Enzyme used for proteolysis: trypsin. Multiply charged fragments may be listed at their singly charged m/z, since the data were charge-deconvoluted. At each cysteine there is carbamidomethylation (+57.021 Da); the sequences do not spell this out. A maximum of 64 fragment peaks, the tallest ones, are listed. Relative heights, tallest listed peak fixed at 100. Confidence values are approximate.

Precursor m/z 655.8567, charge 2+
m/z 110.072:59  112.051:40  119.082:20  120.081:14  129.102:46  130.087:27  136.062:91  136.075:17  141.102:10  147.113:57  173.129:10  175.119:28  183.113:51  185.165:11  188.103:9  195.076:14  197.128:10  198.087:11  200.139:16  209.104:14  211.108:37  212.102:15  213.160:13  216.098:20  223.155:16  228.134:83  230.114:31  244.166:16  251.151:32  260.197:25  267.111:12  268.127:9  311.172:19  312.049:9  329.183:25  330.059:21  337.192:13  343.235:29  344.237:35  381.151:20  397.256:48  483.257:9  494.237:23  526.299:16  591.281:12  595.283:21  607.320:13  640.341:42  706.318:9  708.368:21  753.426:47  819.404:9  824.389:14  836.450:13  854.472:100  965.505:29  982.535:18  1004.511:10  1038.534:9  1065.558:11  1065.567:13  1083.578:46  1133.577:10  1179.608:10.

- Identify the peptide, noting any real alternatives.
  LNTQTLNEHLK
Assignment confidence: confident

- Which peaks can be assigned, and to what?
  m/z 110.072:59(imm(H))  112.051:40(n/a)  119.082:20(n/a)  120.081:14(n/a)  129.102:46(y1-H2O)  130.087:27(y1-NH3)  136.062:91(n/a)  136.075:17(n/a)  141.102:10(n/a)  147.113:57(y1)  173.129:10(n/a)  175.119:28(n/a)  183.113:51(n/a)  185.165:11(n/a)  188.103:9(internal NT-CO)  195.076:14(n/a)  197.128:10(n/a)  198.087:11(internal NT-H2O)  200.139:16(a2)  209.104:14(n/a)  211.108:37(b2-NH3)  212.102:15(internal TQ-H2O)  213.160:13(n/a)  216.098:20(internal NT)  223.155:16(internal HL-CO)  228.134:83(b2)  230.114:31(internal TQ)  244.166:16(n/a)  251.151:32(internal HL)  260.197:25(y2)  267.111:12(internal EH)  268.127:9(n/a)  311.172:19(b3-H2O)  312.049:9(n/a)  329.183:25(b3)  330.059:21(n/a)  337.192:13(n/a)  343.235:29(n/a)  344.237:35(n/a)  381.151:20(internal NEH)  397.256:48(y3)  483.257:9(y8-NH3++)  494.237:23(internal LNEH)  526.299:16(y4)  591.281:12(n/a)  595.283:21(n/a)  607.320:13(n/a)  640.341:42(y5)  706.318:9(n/a)  708.368:21(n/a)  753.426:47(y6)  819.404:9(n/a)  824.389:14(n/a)  836.450:13(n/a)  854.472:100(y7)  965.505:29(y8-NH3)  982.535:18(y8)  1004.511:10(n/a)  1038.534:9(n/a)  1065.558:11(n/a)  1065.567:13(y9-H2O)  1083.578:46(y9)  1133.577:10(n/a)  1179.608:10(y10-H2O).

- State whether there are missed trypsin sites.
  None.

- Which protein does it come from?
  DNA topoisomerase I (LOC118273729, A0A2H1WTL6, Spodoptera frugiperda), residues 733 to 743 (not unique: other genes encoding it, 1).